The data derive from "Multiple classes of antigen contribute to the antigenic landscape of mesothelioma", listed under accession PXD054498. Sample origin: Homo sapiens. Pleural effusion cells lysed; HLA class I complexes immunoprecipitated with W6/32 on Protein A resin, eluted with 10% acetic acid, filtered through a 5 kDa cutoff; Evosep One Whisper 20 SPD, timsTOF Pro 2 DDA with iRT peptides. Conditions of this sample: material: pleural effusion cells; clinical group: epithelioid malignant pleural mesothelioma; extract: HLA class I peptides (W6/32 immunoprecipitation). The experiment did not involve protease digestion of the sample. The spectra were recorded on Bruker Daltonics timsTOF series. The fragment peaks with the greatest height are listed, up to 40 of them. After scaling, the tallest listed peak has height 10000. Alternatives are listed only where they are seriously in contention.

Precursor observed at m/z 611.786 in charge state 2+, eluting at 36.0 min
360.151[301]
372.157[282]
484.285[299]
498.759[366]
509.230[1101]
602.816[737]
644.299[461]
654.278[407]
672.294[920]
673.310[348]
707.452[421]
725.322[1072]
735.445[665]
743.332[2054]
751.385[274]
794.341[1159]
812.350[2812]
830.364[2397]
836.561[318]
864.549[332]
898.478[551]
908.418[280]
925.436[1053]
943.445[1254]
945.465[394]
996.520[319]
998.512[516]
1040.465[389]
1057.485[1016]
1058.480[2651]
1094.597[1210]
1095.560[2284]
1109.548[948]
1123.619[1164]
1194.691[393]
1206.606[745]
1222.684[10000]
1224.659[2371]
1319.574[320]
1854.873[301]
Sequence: EELHYASLNF
Chance of being right: 0.99
Mods: none | Monoisotopic mass: 1221.5666 Da | Cleavages seen: 6 of 9 | Protein: Myeloid cell surface antigen CD33 (CD33, P20138) | Residues: 336-345 | Residues whose order the peaks leave open: E1-H4
Interpreted peaks:
b4+: 509.230
a5+: 644.299
b5-H2O+: 654.278
b5+: 672.294
b6-H2O+: 725.322
b6+: 743.332
b7-H2O+: 812.350
b7+: 830.364
b8-H2O+: 925.436
b8+: 943.445
b9-NH3+: 1040.465
b9+: 1057.485